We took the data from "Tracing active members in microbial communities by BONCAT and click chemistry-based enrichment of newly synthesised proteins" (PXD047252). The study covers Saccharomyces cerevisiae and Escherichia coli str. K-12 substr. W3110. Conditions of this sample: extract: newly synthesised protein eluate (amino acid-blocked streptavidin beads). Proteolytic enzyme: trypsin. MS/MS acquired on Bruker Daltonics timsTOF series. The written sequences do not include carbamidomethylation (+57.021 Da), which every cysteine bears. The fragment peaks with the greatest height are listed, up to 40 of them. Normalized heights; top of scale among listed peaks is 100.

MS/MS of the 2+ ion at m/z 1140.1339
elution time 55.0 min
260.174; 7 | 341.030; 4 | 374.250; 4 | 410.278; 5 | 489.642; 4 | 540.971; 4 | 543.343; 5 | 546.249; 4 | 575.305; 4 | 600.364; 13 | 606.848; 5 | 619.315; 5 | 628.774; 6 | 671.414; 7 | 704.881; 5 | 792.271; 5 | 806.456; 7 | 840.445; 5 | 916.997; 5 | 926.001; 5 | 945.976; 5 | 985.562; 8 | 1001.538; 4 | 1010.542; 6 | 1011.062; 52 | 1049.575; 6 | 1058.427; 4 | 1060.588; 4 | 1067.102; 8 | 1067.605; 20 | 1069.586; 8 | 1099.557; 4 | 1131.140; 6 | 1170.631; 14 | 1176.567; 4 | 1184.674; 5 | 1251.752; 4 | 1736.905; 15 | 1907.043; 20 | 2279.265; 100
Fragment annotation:
mz,ion
543.343,y5
600.364,y6 +G
671.414,y7 +A
1170.631,y12
704.881,b13 2+
840.445,b16 2+ +EAA
1736.905,b17 +G
1907.043,b19 +IG
1010.542,b20 2+ +I
1067.102,b21 2+ +I
1011.062,y20-NH3 2+
1067.605,y21-NH3 2+
916.997,b18-NH3 2+
1001.538,b20-H2O 2+
1131.140,precursor-H2O 2+
Candidates: {"QIALALRDEVADLEAAGIGIIQ": "80%"}